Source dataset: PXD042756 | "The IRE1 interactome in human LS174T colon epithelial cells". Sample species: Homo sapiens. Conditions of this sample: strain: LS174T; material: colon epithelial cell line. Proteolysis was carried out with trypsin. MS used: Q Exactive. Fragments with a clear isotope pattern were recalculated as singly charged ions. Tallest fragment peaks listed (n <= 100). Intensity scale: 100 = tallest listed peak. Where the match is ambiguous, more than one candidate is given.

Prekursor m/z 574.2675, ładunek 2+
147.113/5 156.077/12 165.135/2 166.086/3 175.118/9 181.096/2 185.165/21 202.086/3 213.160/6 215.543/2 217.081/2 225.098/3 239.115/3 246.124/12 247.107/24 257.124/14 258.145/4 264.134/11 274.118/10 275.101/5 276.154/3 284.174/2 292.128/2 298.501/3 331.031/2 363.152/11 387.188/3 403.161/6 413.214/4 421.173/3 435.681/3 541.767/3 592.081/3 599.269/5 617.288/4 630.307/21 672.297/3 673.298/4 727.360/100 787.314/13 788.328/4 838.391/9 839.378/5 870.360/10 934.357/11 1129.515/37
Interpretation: QYEPPQEEK
Est. probability: 99%
Modified residues: none
Theoretical neutral mass: 1146.5193 Da
Precursor mass error: +1.0 ppm
Matched intensity: 44%
Protein match: c-Myc-binding protein (MYCBP, Q99417)
Position in protein: 92-100
Taxon: Homo sapiens
Residues whose order the peaks leave open: Q1-Y2, P5-E7
Peak identities:
* 147.113 = y1
* 258.145 = y2-H2O
* 264.134 = a2
* 274.118 = b2-H2O
* 275.101 = b2-NH3
* 276.154 = y2
* 292.128 = b2
* 387.188 = y3-H2O
* 403.161 = b3-H2O
* 421.173 = b3
* 630.307 = y5
* 727.360 = y6
* 838.391 = y7-H2O
* 839.378 = y7-NH3